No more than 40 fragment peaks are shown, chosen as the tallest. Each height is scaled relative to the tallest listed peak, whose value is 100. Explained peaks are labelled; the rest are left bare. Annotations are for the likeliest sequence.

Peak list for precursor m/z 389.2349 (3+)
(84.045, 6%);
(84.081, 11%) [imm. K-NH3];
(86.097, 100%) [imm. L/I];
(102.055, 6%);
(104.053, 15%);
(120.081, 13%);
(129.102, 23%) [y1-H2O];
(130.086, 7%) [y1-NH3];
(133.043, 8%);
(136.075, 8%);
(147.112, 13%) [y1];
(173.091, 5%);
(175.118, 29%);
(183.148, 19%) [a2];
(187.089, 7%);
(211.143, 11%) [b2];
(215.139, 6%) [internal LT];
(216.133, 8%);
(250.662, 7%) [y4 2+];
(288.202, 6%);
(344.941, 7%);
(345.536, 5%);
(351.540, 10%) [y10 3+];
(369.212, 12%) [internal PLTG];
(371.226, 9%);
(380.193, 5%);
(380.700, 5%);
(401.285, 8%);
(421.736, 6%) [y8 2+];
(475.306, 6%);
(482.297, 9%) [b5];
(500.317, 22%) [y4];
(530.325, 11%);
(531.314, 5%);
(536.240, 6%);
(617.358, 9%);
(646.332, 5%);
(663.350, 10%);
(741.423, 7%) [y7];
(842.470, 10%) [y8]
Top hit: IPLTGPSPK[Carbamidomethyl]AK
Assignment confidence: fair, 70%
Precursor neutral mass: 1164.683 Da

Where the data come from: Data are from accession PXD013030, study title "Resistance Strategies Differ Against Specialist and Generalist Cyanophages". Recorded for this sample: organism: Synechococcus; treatment: cyanophage infection. Digestion: trypsin. How were the spectra acquired? On Q Exactive, using HCD.